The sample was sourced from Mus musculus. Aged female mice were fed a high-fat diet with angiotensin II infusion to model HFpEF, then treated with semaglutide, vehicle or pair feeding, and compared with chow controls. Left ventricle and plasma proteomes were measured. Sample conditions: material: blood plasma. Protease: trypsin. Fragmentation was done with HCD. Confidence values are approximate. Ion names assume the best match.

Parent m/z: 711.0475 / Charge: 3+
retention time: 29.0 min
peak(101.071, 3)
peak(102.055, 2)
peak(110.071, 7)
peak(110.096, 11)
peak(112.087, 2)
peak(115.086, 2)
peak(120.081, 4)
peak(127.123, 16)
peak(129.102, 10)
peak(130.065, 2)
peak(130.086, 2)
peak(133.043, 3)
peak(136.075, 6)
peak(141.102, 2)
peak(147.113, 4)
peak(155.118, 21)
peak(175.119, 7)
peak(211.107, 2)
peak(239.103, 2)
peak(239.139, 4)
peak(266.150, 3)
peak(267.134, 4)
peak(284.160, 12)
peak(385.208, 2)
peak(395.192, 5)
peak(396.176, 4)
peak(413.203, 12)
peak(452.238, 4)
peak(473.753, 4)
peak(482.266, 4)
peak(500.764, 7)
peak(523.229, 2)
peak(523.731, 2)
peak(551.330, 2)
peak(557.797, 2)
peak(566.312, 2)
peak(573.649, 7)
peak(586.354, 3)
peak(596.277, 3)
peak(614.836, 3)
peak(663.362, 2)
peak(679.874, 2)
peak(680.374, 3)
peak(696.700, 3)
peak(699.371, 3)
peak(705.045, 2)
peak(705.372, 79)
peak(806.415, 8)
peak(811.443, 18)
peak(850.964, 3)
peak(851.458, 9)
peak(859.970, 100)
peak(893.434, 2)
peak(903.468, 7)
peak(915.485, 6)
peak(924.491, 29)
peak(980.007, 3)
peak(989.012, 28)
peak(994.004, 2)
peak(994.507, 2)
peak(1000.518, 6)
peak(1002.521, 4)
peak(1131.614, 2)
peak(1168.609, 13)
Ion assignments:
- 175.119: y1
- 596.277: y6
- 806.415: y8
- 903.468: y9
- 452.238: y9^2
- 1000.518: y10
- 500.764: y10^2
- 1168.609: y12
- 811.443: y16^2
- 859.970: y17^2
- 573.649: y17^3
- 924.491: y18^2
- 989.012: y19^2
- 155.118: b1
- 284.160: b2
- 413.203: b3
- 482.266: b8^2
- 1131.614: b10
- 566.312: b10^2
- 614.836: b11^2
- 663.362: b12^2
- 850.964: y17-18^2
- 851.458: y17-17^2
- 915.485: y18-18^2
- 980.007: y19-18^2
- 266.150: b2-18
- 267.134: b2-17
- 395.192: b3-18
- 396.176: b3-17
- 473.753: b8-17^2
- 557.797: b10-17^2
- 127.123: a1
- 385.208: a3
- 705.045: precursor-18^3
- 705.372: precursor-17^3
- 551.330: internal PPSLR
- 102.055: imm. E
- 112.087: imm. R-17
- 136.075: imm. Y
Top candidate: [+26.0157]-KEEPPSLRPAPPPISGGGYR (good, 90%)
PTMs: an acetaldehyde adduct on the N-terminus; Calculated monoisotopic mass: 2130.1222 Da; Explained intensity: 84%; Bond coverage: 10 of 19; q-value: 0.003; Protein: Fibrinogen beta chain (Fgb, Q8K0E8); Species: Mus musculus; Precursor neutral mass: 2130.121 Da; Stretches of unproven order: P5-R8, P9-A10, P13-I14, S15-Y19